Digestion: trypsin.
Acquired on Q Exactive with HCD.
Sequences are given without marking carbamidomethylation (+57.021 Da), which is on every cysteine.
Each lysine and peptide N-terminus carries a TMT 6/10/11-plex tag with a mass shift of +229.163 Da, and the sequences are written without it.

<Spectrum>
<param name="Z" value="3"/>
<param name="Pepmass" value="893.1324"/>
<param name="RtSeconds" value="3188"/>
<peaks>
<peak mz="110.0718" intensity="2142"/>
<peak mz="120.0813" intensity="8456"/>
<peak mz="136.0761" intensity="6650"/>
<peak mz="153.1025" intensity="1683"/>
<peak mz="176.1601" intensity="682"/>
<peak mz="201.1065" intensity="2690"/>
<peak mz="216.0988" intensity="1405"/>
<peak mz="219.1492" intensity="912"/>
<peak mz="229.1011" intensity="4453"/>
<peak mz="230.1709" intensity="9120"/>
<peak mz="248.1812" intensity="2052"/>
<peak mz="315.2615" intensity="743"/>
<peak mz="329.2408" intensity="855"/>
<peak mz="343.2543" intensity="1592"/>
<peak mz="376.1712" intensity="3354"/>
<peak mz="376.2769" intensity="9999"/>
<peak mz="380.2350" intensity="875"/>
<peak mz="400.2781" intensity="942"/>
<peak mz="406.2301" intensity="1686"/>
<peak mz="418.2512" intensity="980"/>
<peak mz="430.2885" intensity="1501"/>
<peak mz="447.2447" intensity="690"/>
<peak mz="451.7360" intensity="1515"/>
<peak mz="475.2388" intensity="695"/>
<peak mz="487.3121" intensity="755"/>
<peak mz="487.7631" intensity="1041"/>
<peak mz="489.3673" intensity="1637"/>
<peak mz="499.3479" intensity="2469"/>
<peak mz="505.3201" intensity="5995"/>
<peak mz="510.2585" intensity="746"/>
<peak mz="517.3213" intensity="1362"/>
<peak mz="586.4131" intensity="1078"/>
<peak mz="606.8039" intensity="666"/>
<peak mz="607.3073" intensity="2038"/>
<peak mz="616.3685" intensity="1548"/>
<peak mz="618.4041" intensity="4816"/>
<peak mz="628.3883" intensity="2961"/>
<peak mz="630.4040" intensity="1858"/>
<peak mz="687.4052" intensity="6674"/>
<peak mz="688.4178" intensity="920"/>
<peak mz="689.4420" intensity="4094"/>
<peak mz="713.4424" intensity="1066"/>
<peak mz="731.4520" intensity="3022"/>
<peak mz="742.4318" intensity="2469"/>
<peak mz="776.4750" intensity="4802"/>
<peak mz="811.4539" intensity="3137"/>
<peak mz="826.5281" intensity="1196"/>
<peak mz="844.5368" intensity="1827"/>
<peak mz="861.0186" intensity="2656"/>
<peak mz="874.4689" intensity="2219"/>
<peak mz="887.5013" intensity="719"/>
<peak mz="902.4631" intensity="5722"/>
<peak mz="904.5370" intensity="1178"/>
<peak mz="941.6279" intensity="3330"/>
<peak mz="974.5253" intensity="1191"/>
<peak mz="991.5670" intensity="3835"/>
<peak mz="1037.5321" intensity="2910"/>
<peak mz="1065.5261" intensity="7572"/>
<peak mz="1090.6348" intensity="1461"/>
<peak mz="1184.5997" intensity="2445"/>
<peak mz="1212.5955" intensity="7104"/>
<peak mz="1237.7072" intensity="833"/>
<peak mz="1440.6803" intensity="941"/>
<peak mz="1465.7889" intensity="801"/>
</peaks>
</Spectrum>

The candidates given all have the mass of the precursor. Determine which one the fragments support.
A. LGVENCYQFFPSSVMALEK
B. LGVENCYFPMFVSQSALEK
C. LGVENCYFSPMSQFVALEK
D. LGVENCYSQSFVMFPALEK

B fits best.

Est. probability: 99%
Identified fragments: 120.0813 [immonium F], 136.0761 [immonium Y], 201.1065 [int. PM-CO], 216.0988 [int. SQ], 229.1011 [int. PM], 230.1709 [cleaved tag], 315.2615 [a1], 343.2543 [b1], 376.1712 [int. FPM], 376.2769 [y1], 400.2781 [b2], 475.2388 [int. PMFV], 487.3121 [y2-H2O], 499.3479 [b3], 505.3201 [y2], 618.4041 [y3], 628.3883 [b4], 689.4420 [y4], 742.4318 [b5], 776.4750 [y5], 874.4689 [a6], 887.5013 [y6-NH3], 902.4631 [b6], 904.5370 [y6], 991.5670 [y7], 1037.5321 [a7], 1065.5261 [b7], 1090.6348 [y8], 1184.5997 [a8], 1212.5955 [b8], 1237.7072 [y9], 1440.6803 [b10], 1465.7889 [y11]